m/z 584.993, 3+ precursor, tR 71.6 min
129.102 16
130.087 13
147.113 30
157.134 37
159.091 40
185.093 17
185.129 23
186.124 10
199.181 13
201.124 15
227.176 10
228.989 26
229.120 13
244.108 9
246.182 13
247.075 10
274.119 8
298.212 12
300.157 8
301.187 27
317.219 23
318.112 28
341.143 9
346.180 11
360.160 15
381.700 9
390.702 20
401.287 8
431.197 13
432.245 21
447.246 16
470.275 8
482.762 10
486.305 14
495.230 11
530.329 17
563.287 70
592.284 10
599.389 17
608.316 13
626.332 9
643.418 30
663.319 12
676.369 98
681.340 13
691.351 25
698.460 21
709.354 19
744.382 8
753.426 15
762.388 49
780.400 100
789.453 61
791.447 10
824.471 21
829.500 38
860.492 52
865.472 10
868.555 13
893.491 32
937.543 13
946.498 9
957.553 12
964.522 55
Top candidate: VGGHGSLTALAILMDAVK
Estimated confidence: firm
Modified residues: none; Calculated mass: 1751.9604 Da; Bond coverage: 11 of 17; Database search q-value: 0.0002; Order not shown by the fragments: V1-S6, T8-A9
Ion assignments:
y1	147.11
y2	246.18
y3	317.22
y4	432.25
y5	563.29
y6	676.37
y7	789.45
y8	860.49
b6	495.23
b7	608.32
b9	780.40
b9²⁺	390.70
b10	893.49
b10²⁺	447.25
b11	964.52
b11²⁺	482.76
y1-NH3	130.09
b8-H2O	691.35
b8-H2O²⁺	346.18
b9-H2O	762.39
b9-H2O²⁺	381.70
a2	129.10
a3	186.12
int(AL-CO)	157.13
int(AL)	185.13
int(IL-CO)	199.18
int(SL)	201.12
int(IL)	227.18
int(MD)	247.08
int(LAI)	298.21
int(MDA)	318.11
int(LMD)	360.16
int(LMDA)	431.20
Looks chimeric with: LDWEVELGIVIGKPGK (3+), giving b2 229.12, y3 301.19, y5 486.31, y6 599.39, y7 698.46

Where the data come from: Sample details: organism: Metallosphaera javensis; material: whole cells; treatment: none (host monoculture). For digestion, trypsin was used. Instrument and fragmentation method: Orbitrap Exploris 480, HCD.